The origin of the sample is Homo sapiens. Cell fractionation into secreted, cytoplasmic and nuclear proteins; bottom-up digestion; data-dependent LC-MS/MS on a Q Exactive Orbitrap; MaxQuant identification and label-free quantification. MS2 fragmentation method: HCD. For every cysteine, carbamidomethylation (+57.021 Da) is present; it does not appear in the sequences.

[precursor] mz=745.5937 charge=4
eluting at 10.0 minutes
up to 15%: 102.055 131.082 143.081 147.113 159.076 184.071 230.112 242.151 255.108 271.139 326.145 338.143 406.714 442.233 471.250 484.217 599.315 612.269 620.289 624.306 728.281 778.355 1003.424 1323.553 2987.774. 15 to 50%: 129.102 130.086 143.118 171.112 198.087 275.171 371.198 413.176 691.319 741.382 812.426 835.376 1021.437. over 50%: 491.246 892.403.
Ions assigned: 147.11 -> y1; 275.17 -> y3; 491.25 -> y5; 620.29 -> y6; 691.32 -> y7; 778.36 -> y8; 835.38 -> y9; 892.40 -> y10; 1021.44 -> y11; 1323.55 -> y15; 171.11 -> b2; 242.15 -> b3; 471.25 -> b5; 599.32 -> b7; 741.38 -> b9; 812.43 -> b10; 129.10 -> y1-H2O; 130.09 -> y1-NH3; 1003.42 -> y11-H2O; 143.12 -> a2; 131.08 -> internal GT-CO; 143.08 -> internal AA; 159.08 -> internal GT; 230.11 -> internal TQ; 271.14 -> internal GAAA; 102.06 -> imm(E)
Matches:
1) VAATQGAAAAAGSGAGTGGGTASGGTEGGSAESEGAK | 90%
Elemental formula: C116H191N39O53
Precursor mass error: +0.3 ppm
Cleavages seen: 16 of 36
Protein: Heterogeneous nuclear ribonucleoprotein D0 (HNRNPD, Q14103)
Precursor neutral mass: 2978.346 Da
Order not shown by the fragments: V1-A2, T4-Q5, G6-A7, A11-A22, S23-T26, S33-E34, G35-A36